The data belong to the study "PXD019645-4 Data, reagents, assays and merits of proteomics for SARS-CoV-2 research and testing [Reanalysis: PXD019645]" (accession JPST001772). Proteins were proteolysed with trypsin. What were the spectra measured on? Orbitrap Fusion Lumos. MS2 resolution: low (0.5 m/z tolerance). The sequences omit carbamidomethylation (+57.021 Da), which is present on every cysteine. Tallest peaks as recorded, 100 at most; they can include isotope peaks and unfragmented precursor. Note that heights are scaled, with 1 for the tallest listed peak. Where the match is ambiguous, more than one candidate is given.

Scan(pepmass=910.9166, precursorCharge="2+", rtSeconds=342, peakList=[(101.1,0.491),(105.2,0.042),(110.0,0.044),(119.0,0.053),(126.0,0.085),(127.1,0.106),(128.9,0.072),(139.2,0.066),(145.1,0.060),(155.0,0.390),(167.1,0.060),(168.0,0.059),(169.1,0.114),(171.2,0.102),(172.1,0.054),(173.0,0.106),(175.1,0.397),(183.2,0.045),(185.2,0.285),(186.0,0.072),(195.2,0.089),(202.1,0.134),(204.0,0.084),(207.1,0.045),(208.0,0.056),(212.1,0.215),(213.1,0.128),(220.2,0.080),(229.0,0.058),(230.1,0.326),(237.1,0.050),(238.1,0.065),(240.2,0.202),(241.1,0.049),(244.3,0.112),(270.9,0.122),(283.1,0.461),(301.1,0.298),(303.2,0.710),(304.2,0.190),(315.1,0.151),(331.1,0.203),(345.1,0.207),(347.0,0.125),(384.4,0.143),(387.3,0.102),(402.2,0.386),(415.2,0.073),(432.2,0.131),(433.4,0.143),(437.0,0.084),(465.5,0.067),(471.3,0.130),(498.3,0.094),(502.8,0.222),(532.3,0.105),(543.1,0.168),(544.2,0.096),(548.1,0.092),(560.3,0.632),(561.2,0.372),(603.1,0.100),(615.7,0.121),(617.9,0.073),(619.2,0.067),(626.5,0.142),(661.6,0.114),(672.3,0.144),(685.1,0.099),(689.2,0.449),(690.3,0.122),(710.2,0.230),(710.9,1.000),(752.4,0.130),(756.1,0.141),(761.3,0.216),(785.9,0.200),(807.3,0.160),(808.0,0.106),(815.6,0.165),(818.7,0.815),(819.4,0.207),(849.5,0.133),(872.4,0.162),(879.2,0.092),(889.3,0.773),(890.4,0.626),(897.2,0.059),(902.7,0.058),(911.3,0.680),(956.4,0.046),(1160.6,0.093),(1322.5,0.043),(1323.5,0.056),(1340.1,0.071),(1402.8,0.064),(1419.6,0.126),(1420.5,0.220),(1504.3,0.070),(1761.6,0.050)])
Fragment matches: {"175.1": "y1", "303.2": "y2", "432.2": "y3", "560.3": "y5", "689.2": "y6", "889.3": "y8", "1322.5": "y11", "1419.6": "y12", "761.3": "y13²⁺", "173.0": "b2", "301.1": "b3", "402.2": "b4", "415.2": "y3-NH3", "672.3": "y6-NH3", "872.4": "y8-NH3", "155.0": "b2-H2O", "283.1": "b3-H2O", "145.1": "a2", "471.3": "a5", "690.3": "y6 iso1"}
Best hit: ATQTPSCWAEEGAEKR
Confidence: high, 99%
Modified residues: only the fixed ones
Chemical formula: C75H117N23O28S
Calculated mass: 1819.8159 Da
Error: +1.5 ppm
Intensity explained: 32%
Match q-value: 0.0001
Precursor neutral mass: 1819.819 Da